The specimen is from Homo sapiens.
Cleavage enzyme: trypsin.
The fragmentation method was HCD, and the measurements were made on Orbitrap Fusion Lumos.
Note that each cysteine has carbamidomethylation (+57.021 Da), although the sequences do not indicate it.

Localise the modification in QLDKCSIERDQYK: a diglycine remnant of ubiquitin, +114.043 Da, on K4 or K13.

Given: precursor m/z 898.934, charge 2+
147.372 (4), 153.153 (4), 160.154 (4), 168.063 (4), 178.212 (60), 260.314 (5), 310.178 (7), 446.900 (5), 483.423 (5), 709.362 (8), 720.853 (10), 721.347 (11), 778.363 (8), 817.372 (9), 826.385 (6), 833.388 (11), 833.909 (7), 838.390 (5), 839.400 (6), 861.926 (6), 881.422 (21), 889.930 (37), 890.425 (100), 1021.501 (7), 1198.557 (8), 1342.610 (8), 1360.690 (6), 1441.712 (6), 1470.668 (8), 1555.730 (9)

K4 accounts for y2 at 310.178, y5 at 709.362 and y9 at 1198.557, which K13 cannot do. The modification lies on K4, hence QLDK(gg)CSIERDQYK.

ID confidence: firm, 99%
Ion assignments: 310.178 y2 | 709.362 y5 | 720.853 y10 2+ | 778.363 y11 2+ | 817.372 b12-NH3 2+ | 826.385 y12-NH3 2+ | 838.390 y6 | 889.930 precursor-H2O 2+ | 890.425 precursor-NH3 2+ | 1021.501 y8-NH3 | 1198.557 y9 | 1342.610 b10-NH3 | 1470.668 b11-NH3 | 1555.730 y11